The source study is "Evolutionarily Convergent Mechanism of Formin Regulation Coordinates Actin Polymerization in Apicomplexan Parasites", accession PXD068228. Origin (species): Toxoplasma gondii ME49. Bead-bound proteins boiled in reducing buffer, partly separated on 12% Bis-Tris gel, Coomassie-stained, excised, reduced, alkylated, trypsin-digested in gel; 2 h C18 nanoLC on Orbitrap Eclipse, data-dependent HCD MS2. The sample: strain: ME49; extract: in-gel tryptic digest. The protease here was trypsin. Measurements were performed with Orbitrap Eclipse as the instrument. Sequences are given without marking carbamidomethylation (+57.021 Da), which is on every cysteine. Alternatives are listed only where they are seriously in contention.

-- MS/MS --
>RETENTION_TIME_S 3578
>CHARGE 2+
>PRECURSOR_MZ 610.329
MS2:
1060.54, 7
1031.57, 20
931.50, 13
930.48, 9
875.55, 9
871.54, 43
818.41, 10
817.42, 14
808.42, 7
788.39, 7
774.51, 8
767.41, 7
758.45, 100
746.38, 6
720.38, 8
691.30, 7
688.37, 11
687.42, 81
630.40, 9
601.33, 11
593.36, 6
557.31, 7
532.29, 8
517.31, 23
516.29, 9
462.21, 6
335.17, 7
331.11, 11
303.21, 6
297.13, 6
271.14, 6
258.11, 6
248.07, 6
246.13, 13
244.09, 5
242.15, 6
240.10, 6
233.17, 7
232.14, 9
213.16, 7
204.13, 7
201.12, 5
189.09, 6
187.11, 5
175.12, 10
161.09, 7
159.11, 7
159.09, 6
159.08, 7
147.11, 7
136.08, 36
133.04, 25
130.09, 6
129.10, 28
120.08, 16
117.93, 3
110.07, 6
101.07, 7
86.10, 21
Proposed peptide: TSCLAGLSVVGR (secure)
Calculated monoisotopic mass: 1218.6391 Da
Backbone bonds with an ion: 8 of 11
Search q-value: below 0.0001
Protein's organism: Toxoplasma gondii
Measured neutral mass: 1218.643 Da
Explained peaks:
mz,ion
175.12,y1
232.14,y2
517.31,y5
630.40,y6
687.42,y7
758.45,y8
871.54,y9
1031.57,y10
516.29,y10++
189.09,b2
462.21,b4
331.11,b3-H2O
161.09,a2
601.33,prec-H2O++
159.11,int SV-CO
187.11,int SV
201.12,int LS
242.15,int LAG
248.07,int SC
86.10,immonium L/I
133.04,immonium C(cam)